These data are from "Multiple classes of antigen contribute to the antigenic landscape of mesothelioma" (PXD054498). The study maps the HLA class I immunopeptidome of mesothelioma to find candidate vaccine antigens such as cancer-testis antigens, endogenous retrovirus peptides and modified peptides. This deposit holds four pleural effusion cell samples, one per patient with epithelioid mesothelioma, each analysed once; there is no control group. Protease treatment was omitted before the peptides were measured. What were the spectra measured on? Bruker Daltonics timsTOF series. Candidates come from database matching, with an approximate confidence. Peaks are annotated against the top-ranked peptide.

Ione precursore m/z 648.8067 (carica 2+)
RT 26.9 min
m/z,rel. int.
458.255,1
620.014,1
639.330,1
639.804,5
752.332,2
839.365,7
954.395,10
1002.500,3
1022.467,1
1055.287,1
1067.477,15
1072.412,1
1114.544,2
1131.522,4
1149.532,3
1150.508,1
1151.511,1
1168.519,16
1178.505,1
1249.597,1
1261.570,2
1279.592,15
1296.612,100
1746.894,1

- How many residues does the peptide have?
  The peptide is 10 residues long.

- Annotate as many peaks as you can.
  752.332 [y5]; 839.365 [y6 +S]; 954.395 [y7 +D]; 1067.477 [y8 +L]; 1168.519 [y9 +T]; 458.255 [b4]; 1002.500 [b8]; 1131.522 [b9 +E]; 1150.508 [y9-H2O]; 1151.511 [y9-NH3]; 639.804 [prec-H2O++]; 1296.612 [prec]

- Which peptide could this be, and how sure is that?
  1. KTLDSWRDEF (99%)

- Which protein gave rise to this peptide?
  Ras-related protein Rab-7a (RAB7A, P51149), residues 97 to 106.